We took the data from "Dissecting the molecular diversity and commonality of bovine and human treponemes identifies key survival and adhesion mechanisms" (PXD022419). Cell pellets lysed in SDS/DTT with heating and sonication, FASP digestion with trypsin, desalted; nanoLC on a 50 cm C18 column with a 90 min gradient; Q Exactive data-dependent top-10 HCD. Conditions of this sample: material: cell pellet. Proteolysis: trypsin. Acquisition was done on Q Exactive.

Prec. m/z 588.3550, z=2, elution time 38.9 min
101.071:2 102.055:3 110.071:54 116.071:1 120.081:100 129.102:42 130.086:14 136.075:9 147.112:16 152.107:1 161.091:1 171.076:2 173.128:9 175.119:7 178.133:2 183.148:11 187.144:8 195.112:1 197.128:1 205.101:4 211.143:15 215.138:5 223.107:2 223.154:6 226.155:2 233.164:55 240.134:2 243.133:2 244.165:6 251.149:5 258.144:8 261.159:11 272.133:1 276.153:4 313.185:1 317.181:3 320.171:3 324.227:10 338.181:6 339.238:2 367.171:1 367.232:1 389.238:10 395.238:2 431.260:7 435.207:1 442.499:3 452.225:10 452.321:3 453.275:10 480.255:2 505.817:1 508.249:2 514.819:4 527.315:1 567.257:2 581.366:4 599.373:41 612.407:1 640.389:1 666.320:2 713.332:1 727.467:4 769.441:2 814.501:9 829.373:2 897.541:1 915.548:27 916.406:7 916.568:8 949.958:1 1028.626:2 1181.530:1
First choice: FLTSKPILEK
Assignment confidence: secure
Not ruled out: n/a
PTMs: none | Monoisotopic mass: 1174.6962 Da | Intensity explained: 68% | Protein: Maltodextrin-binding protein (HMPREF9195_02129, A0AA87NKD9) | Residues: 321-330 | Precursor neutral mass: 1174.695 Da | Order not fixed by the main ion series: P6-I7
Assignments: 102.055 -> immonium E, 120.081 -> immonium F, 129.102 -> y1-H2O, 130.086 -> y1-NH3, 147.112 -> y1, 183.148 -> internal PI-CO, 187.144 -> internal LT-CO, 197.128 -> internal LT-H2O, 211.143 -> internal PI, 215.138 -> internal LT, 226.155 -> internal KP, 233.164 -> a2, 243.133 -> internal LE, 258.144 -> y2-H2O, 261.159 -> b2, 276.153 -> y2, 313.185 -> internal SKP, 317.181 -> internal TSK, 324.227 -> internal PIL, 339.238 -> internal KPI, 389.238 -> y3, 452.321 -> internal KPIL, 505.817 -> y9-H2O^2+, 514.819 -> y9^2+, 581.366 -> y5-H2O, 599.373 -> y5, 727.467 -> y6, 814.501 -> y7, 897.541 -> y8-H2O, 915.548 -> y8, 1028.626 -> y9
Further peaks fit a co-eluting peptide: SLHIEGAHSYVDYNR, 3+, precursor 587.62. Ions: 175.119 -> y1, 338.181 -> b3, 452.225 -> y3, 666.320 -> y5, 1181.530 -> y10